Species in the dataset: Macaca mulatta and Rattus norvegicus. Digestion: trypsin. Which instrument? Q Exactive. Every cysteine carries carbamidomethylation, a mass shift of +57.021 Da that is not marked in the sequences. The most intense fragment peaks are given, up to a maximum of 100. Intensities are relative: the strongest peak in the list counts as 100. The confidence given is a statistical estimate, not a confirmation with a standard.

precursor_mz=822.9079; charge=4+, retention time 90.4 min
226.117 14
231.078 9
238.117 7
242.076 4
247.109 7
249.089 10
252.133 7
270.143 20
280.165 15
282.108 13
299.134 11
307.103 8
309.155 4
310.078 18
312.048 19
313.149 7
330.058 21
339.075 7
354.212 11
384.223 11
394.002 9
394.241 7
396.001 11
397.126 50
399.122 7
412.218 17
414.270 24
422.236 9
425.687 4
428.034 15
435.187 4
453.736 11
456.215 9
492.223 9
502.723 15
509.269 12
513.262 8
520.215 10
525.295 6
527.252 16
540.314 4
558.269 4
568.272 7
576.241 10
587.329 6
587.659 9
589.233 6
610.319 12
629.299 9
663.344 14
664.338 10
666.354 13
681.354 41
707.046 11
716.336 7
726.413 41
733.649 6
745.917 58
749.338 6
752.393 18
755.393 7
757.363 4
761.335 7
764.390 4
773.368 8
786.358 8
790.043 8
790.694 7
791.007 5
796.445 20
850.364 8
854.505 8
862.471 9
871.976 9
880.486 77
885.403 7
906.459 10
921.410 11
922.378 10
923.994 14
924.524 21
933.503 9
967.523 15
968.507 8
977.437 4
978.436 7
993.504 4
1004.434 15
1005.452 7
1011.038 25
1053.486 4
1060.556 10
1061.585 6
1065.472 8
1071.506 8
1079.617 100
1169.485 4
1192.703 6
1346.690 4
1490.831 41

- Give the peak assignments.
  414.270 (y4); 726.413 (y7 +PSQ); 854.505 (y8 +K); 1079.617 (y10 +PQ); 540.314 (y10++); 1192.703 (y11 +I); 1490.831 (y14 +PSN); 745.917 (y14++); 796.445 (y15++ +T); 880.486 (y17++ +PA); 587.329 (y17+++); 923.994 (y18++ +S); 967.523 (y19++ +S); 1011.038 (y20++ +S); 1060.556 (y21++ +V); 310.078 (b3 +AAS[+79.9663]); 520.215 (b5 +PL); 850.364 (b9); 921.410 (b10 +A); 1169.485 (b12 +TM[+15.9949]); 525.295 (y5-NH3); 871.976 (y17-NH3++); 309.155 (b4-H3PO4); 422.236 (b5-H3PO4); 509.269 (b6-H3PO4); 589.233 (b6-H2O); 610.319 (b7-H3PO4); 681.354 (b8-H3PO4); 752.393 (b9-H3PO4); 1004.434 (b11-H2O); 1071.506 (b12-H3PO4); 492.223 (a5); 226.117 (internal PQ); 231.078 (internal TM[+15.9949]-H2O); 247.109 (internal M[+15.9949]V); 249.089 (internal TM[+15.9949]); 252.133 (internal PAT-H2O); 270.143 (internal PAT); 299.134 (internal PSN); 313.149 (internal PSQ); 354.212 (internal PQK); 412.218 (internal PSNI); 435.187 (internal TM[+15.9949]VS); 568.272 (internal PATPSN); 666.354 (internal PQKPSQ); 587.659 (y17+++ isotope)

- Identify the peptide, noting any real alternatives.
  AAS[+79.9663]PLSTAAATM[+15.9949]VSSSPATPSNIPQKPSQPVAK, probability 99%

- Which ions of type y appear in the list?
  y4, y7, y8, y10, y11, y14, y15, y17, y18, y19, y20 and y21.

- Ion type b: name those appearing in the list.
  b3, b5, b9, b10 and b12.

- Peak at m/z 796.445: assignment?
  m/z 796.445 is labelled y15++, which refers to the last 15 residues (TPSNIPQKPSQPVAK), charge 2+.